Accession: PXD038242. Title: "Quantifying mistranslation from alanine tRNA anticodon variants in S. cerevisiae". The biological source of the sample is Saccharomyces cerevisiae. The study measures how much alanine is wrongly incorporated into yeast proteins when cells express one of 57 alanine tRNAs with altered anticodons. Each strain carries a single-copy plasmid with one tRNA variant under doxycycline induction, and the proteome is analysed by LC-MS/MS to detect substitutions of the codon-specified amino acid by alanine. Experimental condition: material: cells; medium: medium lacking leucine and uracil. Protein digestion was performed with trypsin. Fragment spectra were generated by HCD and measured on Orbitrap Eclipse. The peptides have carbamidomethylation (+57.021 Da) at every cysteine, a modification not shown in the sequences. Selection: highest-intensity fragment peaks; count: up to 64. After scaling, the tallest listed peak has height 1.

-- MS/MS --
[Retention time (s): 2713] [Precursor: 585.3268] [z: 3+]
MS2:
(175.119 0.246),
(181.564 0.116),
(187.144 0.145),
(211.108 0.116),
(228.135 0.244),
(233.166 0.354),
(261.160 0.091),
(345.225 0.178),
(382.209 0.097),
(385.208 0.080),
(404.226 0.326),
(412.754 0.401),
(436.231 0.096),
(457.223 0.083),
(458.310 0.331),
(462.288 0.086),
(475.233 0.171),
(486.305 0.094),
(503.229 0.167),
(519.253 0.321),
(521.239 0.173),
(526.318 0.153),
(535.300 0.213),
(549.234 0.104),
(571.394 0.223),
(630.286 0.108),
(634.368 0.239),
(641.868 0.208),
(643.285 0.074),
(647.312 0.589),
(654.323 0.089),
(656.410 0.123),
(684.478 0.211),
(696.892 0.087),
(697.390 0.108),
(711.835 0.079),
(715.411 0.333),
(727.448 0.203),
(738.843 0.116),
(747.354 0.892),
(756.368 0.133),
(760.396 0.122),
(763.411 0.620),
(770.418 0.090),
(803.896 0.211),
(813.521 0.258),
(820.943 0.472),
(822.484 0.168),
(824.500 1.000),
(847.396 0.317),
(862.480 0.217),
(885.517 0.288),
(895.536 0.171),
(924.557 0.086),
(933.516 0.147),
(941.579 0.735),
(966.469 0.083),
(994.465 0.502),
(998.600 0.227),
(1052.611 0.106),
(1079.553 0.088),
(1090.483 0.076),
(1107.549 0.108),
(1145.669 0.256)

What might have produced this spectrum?
* ITEQHFIK(ac)EQIK(ac)R	strong

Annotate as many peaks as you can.
y1 = 175.119, a2 = 187.144, y2 = 345.225, y3 = 458.310, y9^2 = 641.868, y10-18^2 = 696.892, y10-18^2 isotope = 697.390, y5 = 715.411, b6 = 756.368, y11^2 = 770.418, y12^2 = 820.943, y6 = 885.517, y7 = 998.600, y8 = 1145.669

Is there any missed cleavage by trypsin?
No site was missed.

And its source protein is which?
Peroxisomal biogenesis factor 3 (PEX3, P28795), residues 50 to 62.